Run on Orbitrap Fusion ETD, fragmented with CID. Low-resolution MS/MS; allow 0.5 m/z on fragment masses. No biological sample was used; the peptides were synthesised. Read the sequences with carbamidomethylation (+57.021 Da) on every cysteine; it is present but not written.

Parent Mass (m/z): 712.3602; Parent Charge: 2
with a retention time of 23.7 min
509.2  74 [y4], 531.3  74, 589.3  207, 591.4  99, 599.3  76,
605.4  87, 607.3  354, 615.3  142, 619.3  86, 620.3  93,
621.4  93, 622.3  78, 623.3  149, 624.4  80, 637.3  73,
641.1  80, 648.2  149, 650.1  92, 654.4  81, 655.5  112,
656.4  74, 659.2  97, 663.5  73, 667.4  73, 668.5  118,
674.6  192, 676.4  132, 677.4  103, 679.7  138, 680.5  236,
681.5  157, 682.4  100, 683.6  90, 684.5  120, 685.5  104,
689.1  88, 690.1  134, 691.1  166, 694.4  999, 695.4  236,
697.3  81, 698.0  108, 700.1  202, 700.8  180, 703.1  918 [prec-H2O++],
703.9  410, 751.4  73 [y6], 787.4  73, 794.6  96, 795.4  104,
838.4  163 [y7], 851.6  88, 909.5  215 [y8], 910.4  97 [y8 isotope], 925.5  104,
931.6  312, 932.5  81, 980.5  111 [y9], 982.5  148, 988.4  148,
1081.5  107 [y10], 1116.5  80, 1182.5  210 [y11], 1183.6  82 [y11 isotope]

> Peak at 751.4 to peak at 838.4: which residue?
The gap is 87.0, which matches serine (S), residue mass 87.0.

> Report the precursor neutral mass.
1422.706 Da, i.e. (m/z − 1.00728) × 2.

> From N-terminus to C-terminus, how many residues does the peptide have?
Residues: 13.

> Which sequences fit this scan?
- LQTTAASELM(ox)SQK | firm, 99%

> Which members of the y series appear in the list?
y4, y6, y7, y8, y9, y10 and y11.

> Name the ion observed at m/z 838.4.
The peak at m/z 838.4 comes from y7, that is, the last 7 residues (SELMSQK), charge 1+.